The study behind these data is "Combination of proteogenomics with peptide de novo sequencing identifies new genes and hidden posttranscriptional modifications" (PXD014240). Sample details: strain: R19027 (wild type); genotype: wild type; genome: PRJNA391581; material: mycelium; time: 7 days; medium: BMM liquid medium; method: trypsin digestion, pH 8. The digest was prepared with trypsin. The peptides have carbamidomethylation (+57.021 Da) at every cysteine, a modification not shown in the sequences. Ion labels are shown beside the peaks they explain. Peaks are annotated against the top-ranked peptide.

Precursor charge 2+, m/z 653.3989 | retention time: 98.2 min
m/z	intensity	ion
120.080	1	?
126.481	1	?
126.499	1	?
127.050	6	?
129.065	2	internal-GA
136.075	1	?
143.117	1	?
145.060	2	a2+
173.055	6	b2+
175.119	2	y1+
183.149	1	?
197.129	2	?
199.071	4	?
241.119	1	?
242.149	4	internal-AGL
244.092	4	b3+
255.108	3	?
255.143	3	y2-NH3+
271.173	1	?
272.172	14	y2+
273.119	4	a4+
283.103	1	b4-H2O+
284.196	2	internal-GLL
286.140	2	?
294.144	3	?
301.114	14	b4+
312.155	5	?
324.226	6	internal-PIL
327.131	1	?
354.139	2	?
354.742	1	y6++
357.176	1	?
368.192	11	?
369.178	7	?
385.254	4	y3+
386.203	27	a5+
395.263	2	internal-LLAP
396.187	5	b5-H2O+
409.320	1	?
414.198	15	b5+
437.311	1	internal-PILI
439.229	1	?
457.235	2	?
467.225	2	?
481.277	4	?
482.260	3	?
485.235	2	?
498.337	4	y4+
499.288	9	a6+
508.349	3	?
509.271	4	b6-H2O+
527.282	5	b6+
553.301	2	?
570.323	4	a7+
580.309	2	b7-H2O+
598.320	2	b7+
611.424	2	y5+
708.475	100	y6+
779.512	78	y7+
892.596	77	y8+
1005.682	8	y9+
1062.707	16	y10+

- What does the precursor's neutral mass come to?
  That works out to 1304.783 Da: (m/z − 1.00728) × 2.

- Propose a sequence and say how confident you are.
  1. N[+0.9840]GAGLLAPILIPR, probability 99%

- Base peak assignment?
  The annotation at m/z 708.475 is y6+, which stands for the last 6 residues (PILIPR), charge 1+.

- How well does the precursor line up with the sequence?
  Referenced to the computed m/z of 653.3981, the error is +1.2 ppm.